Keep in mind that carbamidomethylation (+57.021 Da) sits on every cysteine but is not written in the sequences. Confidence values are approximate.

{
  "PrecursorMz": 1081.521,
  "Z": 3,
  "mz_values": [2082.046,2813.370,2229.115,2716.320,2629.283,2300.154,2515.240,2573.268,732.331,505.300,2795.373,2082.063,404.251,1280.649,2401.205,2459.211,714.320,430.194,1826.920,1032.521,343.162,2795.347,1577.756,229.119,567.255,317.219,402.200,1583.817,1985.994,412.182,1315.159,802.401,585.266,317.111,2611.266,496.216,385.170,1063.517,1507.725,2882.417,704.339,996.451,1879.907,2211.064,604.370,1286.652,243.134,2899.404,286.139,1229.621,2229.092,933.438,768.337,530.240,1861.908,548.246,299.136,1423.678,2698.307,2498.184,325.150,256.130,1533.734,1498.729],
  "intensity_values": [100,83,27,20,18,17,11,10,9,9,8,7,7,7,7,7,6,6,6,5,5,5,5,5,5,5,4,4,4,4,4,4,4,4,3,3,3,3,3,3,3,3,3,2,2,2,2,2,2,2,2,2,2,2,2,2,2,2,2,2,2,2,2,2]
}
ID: DIGGSPSGGGGTAFPGTGWFRPGQSSGYVTSLGK (firm)
Modified residues: none
Formula: C143H212N40O47
Share of listed intensity explained: 76%
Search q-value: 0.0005
Neutral mass: 3241.541 Da
Annotated peaks: 2082.046 y20+, 2813.370 y29+, 2229.115 y21+, 2716.320 y28+, 2629.283 y27+, 2300.154 y22+, 2515.240 y25+, 505.300 y5+, 404.251 y4+, 1280.649 y13+, 2401.205 y23+, 430.194 b5+, 1826.920 y17+, 1032.521 y20-H2O++, 343.162 b4+, 2795.347 y29-H2O+, 229.119 b2+, 317.219 y3+, 402.200 a5+, 1583.817 y15+, 412.182 b5-H2O+, 2611.266 y27-H2O+, 1507.725 y32++, 2882.417 y30-H2O+, 604.370 y6+, 286.139 b3+, 1229.621 y24++, 299.136 int. GGSP, 2698.307 y28-H2O+, 325.150 b4-H2O+, 256.130 int. PGT, 1498.729 y32-H2O++

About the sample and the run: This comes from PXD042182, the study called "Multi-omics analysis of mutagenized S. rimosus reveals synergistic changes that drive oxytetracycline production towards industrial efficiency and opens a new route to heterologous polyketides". The sample was sourced from Streptomyces rimosus subsp. rimosus. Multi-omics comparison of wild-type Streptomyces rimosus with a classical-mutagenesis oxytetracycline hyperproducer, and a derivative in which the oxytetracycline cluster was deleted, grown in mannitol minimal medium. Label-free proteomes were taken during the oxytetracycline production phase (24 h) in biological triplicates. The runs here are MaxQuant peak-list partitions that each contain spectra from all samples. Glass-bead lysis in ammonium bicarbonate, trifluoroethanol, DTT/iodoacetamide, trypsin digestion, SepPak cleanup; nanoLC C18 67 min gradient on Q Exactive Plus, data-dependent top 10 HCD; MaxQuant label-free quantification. Sample details: material: cells. The proteins underwent trypsin digestion. Note that fragments of known charge are reported as if singly charged.